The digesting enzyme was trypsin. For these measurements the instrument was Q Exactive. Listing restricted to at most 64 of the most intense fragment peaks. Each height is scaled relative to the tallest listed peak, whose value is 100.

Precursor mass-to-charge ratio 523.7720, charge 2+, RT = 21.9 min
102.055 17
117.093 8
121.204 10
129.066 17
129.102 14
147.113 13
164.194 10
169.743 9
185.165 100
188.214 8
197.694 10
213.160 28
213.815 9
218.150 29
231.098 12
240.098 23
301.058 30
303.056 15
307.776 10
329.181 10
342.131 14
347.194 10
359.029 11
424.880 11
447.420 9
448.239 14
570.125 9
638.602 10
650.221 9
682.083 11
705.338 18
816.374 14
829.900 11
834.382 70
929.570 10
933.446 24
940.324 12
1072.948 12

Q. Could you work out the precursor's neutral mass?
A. Multiplying (m/z − 1.00728) by 2 gives a neutral mass of 1045.529 Da.

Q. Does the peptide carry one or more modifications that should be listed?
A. None.

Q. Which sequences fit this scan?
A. IVEQETEAK
Confidence in the match: 99%
Also possible: n/a

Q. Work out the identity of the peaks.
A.
147.113,y1+
218.150,y2+
347.194,y3+
448.239,y4+
705.338,y6+
834.382,y7+
933.446,y8+
213.160,b2+
129.102,y1-H2O+
329.181,y3-H2O+
816.374,y7-H2O+
185.165,a2+
231.098,internal ET
102.055,imm E

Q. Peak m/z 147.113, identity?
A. Peak at m/z 147.113, assigned y1+: the last residue (K), charge 1+.

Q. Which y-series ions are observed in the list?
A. y1, y2, y3, y4, y6, y7 and y8.